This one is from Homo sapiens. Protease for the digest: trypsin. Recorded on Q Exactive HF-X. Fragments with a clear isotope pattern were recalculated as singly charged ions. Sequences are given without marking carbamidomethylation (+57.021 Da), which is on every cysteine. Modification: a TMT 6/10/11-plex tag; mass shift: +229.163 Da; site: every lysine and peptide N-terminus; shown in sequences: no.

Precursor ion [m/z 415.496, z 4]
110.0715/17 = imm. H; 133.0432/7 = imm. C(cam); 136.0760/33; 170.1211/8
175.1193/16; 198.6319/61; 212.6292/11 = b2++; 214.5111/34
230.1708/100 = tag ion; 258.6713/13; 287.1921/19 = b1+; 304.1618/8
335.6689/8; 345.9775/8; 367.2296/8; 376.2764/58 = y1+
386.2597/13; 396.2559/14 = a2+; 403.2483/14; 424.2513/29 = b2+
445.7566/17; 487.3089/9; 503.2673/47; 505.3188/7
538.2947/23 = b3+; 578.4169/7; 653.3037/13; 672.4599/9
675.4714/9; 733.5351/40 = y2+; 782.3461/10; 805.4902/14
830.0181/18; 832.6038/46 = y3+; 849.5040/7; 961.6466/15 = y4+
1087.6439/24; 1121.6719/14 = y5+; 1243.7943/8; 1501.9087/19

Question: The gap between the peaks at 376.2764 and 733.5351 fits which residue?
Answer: The gap comes to 357.2587. The residue that fits is lysine (K) with a TMT 6/10/11-plex tag, residue mass 357.2579.

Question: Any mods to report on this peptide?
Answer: No, none to report.

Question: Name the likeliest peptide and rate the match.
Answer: GHNCEVKK, near certain

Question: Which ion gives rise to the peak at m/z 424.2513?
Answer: At m/z 424.2513: b2+, corresponding to the first 2 residues (GH), charge 1+.

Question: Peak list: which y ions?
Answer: y1, y2, y3, y4 and y5.